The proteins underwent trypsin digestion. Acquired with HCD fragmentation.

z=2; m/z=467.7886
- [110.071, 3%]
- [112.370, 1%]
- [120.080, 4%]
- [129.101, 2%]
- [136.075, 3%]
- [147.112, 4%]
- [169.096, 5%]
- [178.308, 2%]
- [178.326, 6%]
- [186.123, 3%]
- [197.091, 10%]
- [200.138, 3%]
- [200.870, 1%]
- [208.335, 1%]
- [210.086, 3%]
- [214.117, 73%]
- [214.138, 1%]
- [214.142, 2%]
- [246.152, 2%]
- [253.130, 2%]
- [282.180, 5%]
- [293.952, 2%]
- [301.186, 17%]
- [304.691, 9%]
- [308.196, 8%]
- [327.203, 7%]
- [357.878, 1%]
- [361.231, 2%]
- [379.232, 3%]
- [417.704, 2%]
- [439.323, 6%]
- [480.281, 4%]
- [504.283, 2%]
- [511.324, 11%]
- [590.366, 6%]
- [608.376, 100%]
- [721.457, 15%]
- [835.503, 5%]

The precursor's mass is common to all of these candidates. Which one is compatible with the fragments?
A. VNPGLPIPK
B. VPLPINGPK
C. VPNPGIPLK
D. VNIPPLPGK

VNIPPLPGK, candidate D. The counts of b and y ions that match are 5 for A, 3 for B, 2 for C and 10 for D.

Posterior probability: 99%
Explained peaks: 608.376 y6 | 214.117 b2 | 301.186 y3 | 721.457 y7 | 511.324 y5 | 197.091 b2-NH3 | 304.691 y6 2+ | 308.196 int IPP | 327.203 b3 | 835.503 y8 | 147.112 y1 | 186.123 a2 | 129.101 y1-H2O | 504.283 b5-NH3 | 361.231 y7 2+